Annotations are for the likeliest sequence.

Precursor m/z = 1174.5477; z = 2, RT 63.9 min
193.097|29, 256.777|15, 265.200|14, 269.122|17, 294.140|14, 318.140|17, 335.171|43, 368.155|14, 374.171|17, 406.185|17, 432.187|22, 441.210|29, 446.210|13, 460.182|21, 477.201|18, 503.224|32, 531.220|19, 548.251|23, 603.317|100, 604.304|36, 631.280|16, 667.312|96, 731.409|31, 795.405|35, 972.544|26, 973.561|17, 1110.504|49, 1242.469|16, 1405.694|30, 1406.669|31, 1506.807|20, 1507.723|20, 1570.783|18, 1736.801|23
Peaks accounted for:
y3 +FM[Oxidation]K 441.21
y5 +PE 667.31
y6 +K 795.41
y13 1570.78
b5 477.20
b6 +A 548.25
y5-CH4SO 603.32
y6-CH4SO 731.41
y8-CH4SO 972.54
b5-NH3 460.18
b6-NH3 531.22
b7-H2O 631.28
int. PEF 374.17
Shortlist: {"AAGYNATETGFNDLQKPEFM[Oxidation]K": "high"}
Chemical formula: C103H154N26O35S | Theoretical neutral mass: 2347.0791 Da | Backbone bonds with an ion: 6 of 20 | Precursor neutral mass: 2347.081 Da | Order not fixed by the main ion series: A1-N5, T7-E8, T9-Q15, P17-E18, F19-K21

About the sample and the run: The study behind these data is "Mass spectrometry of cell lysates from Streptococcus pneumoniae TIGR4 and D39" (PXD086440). The study covers Streptococcus pneumoniae TIGR4 and Streptococcus pneumoniae D39. Sample conditions: strain: TIGR4; genotype: wild type; material: cell lysate; extract: size-exclusion fractions 4-5, >10 kDa, SDS-PAGE band. Protein digestion was performed with trypsin. Note that the instrument was Q Exactive HF.